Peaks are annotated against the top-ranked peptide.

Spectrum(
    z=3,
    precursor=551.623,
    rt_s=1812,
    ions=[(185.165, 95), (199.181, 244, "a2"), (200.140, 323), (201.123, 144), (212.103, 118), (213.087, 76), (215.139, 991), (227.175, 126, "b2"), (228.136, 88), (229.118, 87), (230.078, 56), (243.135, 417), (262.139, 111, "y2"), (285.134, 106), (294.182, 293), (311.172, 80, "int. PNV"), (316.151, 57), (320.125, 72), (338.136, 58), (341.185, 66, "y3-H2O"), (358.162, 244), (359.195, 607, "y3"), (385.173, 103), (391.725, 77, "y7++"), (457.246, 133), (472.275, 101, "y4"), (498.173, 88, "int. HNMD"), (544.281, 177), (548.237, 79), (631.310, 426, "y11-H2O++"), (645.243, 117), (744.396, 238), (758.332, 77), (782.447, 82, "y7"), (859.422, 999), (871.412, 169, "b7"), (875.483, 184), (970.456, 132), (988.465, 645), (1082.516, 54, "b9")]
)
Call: ILFHNMDPNVIPDK
Probability correct: 0.90
Calculated monoisotopic mass: 1651.8392 Da
Matched intensity: 27%
Backbone bonds with an ion: 6 of 13
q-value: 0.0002
Precursor neutral mass: 1651.847 Da
Residues whose order the peaks leave open: F3-D7, P8-N9, D13-K14
Looks chimeric with: IEDISSYFK [z=2] - b2 243.135, y2 294.182, b3 358.162, y3 457.246, y6 744.396, y7 859.422, y8 988.465

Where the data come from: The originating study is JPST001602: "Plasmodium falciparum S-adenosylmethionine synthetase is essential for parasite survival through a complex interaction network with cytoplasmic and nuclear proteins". Sample conditions: organism: Plasmodium falciparum; strain: NF54; extract: streptavidin pull-down of biotinylated proteins; method: nanoLC-MS/MS Orbitrap Exploris 480 DDA positive mode. Digestion: trypsin. Fragmentation | HCD.